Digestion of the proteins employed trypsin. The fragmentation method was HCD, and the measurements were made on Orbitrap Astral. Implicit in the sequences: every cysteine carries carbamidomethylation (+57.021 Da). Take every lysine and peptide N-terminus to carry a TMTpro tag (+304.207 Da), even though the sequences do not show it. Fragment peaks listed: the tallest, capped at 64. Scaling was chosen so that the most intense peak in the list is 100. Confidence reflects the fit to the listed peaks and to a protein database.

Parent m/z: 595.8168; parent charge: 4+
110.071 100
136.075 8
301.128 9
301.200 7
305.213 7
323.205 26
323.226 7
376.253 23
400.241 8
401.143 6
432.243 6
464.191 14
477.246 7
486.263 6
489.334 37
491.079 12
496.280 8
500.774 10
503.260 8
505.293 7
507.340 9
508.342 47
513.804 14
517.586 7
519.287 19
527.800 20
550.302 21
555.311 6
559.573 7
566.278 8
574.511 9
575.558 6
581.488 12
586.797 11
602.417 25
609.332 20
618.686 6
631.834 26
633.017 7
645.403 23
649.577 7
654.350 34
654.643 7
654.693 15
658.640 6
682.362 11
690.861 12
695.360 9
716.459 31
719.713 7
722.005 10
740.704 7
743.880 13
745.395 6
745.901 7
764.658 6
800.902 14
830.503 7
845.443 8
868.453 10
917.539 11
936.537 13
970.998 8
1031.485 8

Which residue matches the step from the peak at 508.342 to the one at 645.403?
For a gap of 137.061, the match is histidine (H), with residue mass 137.059.

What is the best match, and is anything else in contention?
{"ALLNNSHYYHM[+15.9949]AHGK": 0.99}

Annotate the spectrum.
110.07 is immonium H, 136.08 is immonium Y, 301.13 is internal HY, 305.21 is cleaved tag, 323.21 is y3^2+, 376.25 is b1, 400.24 is y5-64^2+, 432.24 is y5^2+, 464.19 is internal HYY, 489.33 is b2, 500.77 is y6^2+, 508.34 is y2, 517.59 is y10^3+, 519.29 is b7-17^2+, 527.80 is b7^2+, 602.42 is b3, 609.33 is b8^2+, 645.40 is y3, 682.36 is b9-17^2+, 690.86 is b9^2+, 716.46 is b4, 830.50 is b5, 917.54 is b6, 936.54 is y6-64